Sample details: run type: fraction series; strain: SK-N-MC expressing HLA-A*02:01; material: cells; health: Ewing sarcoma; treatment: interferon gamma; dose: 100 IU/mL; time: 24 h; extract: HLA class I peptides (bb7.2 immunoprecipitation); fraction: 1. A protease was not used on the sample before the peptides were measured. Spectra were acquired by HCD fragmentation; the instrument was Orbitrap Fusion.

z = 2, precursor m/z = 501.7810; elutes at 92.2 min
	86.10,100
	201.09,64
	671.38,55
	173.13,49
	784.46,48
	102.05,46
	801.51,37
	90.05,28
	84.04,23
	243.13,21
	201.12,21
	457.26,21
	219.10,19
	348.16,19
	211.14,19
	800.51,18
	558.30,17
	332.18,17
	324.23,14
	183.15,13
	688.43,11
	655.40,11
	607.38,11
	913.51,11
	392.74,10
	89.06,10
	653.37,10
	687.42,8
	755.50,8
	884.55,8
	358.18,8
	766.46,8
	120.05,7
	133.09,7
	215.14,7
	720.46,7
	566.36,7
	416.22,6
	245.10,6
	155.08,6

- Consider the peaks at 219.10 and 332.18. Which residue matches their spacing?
  Between the peaks lies a gap of 113.08, matching leucine or isoleucine (L/I), for which the residue mass is 113.08.

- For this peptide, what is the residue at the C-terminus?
  Alanine (A).

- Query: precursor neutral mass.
  Take the m/z, subtract 1.00728, multiply what remains by 2, and you get 1001.547 Da.

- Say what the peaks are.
  90.05 is y1+, 219.10 is y2+, 332.18 is y3+, 655.40 is y6+, 201.12 is b2+, 348.16 is b3+, 558.30 is b5+, 671.38 is b6+, 784.46 is b7+, 913.51 is b8+, 201.09 is y2-H2O+, 607.38 is b6-CH4SO+, 653.37 is b6-H2O+, 720.46 is b7-CH4SO+, 766.46 is b7-H2O+, 173.13 is a2+, 183.15 is int(PL-CO), 211.14 is int(PL), 215.14 is int(LE-CO), 243.13 is int(LE), 245.10 is int(M(ox)P), 324.23 is int(PLL), 358.18 is int(LM(ox)P), 566.36 is int(PLLLE), 84.04 is imm. E-H2O, 86.10 is imm. L/I, 102.05 is imm. E

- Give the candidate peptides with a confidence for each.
  SLM(ox)PLLLEA
Confidence: confident

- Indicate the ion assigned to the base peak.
  Identity of m/z 86.10: imm. L/I - the immonium ion of leucine or isoleucine.

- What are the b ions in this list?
  b2, b3, b5, b6, b7 and b8.